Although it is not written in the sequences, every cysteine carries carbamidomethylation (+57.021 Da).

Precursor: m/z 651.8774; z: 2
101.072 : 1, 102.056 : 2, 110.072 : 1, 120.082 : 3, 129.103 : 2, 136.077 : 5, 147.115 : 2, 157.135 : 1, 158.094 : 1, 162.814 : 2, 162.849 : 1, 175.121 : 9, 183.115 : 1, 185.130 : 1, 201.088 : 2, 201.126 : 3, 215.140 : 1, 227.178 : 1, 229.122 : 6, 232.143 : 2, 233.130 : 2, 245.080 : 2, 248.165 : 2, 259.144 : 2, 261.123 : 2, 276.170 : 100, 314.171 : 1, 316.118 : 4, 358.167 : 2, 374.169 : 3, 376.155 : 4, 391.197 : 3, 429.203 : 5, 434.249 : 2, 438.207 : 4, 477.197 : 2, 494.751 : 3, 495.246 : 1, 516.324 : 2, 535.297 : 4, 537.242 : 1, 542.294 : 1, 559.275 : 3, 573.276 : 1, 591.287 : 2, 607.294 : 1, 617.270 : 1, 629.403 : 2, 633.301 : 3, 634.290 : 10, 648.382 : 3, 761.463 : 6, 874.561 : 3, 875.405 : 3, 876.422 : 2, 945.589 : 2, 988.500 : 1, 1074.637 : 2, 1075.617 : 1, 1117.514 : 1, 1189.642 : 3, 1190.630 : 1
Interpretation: IDEAILITWTK
Confidence: 0.99
Modifications: none; Molecular formula: C61H99N13O18; Mass error: +13.1 ppm; Matched intensity: 19%; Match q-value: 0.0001; Organism: Homo sapiens
Labelled peaks: 102.06 = imm E, 129.10 = y1-H2O, 147.12 = y1, 201.13 = a2, 229.12 = b2, 248.17 = y2, 358.17 = b3, 429.20 = b4, 434.25 = y3, 535.30 = y4, 542.29 = b5, 648.38 = y5, 761.46 = y6, 874.56 = y7, 945.59 = y8, 1074.64 = y9

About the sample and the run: The sample originates from Homo sapiens. Sample conditions: strain: HK-2; material: cells; treatment: sodium oxalate. Digested with trypsin. The fragmentation method was HCD, and the measurements were made on Q Exactive.